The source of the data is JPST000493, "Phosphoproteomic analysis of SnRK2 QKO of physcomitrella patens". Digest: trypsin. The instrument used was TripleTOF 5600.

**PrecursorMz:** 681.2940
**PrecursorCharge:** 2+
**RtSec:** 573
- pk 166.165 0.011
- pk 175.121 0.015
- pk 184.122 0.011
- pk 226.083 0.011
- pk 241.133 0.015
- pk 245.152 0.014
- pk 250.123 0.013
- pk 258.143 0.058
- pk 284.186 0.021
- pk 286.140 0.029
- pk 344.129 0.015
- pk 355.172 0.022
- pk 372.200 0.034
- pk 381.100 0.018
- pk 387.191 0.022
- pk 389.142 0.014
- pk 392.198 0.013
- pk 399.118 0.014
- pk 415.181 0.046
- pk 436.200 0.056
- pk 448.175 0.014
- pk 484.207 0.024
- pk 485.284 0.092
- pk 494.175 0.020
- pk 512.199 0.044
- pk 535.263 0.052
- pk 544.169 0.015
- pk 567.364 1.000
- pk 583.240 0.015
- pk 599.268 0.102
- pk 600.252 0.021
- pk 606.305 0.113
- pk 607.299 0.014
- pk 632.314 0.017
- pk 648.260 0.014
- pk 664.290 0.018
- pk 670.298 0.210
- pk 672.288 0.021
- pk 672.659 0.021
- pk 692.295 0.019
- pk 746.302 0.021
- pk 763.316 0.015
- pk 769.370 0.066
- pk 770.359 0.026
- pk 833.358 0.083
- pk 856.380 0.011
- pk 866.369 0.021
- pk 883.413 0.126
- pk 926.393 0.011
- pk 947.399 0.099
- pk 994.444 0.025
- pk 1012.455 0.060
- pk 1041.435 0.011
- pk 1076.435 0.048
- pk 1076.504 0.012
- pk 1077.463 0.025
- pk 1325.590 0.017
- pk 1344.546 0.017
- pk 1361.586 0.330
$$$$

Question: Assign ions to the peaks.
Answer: 175.121 -> y1 +R, 436.200 -> y3 +NM[+15.9949], 599.268 -> y4 +Y, 670.298 -> y5 +A, 833.358 -> y6 +Y, 947.399 -> y7 +N, 1076.435 -> y8 +E, 286.140 -> b3 +N[+0.9840]GL, 415.181 -> b4 +E, 692.295 -> b6 +NY, 763.316 -> b7 +A, 926.393 -> b8 +Y, 372.200 -> y3-CH4SO, 535.263 -> y4-CH4SO, 1012.455 -> y8-CH4SO, 512.199 -> b5-NH3, 746.302 -> b7-NH3, 258.143 -> a3, 664.290 -> a6, 672.288 -> prec-H2O^2, 1361.586 -> prec

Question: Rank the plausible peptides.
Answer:
#1 N[+0.9840]GLENYAYNM[+15.9949]R (0.95)

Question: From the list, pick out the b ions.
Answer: b3, b4, b6, b7 and b8.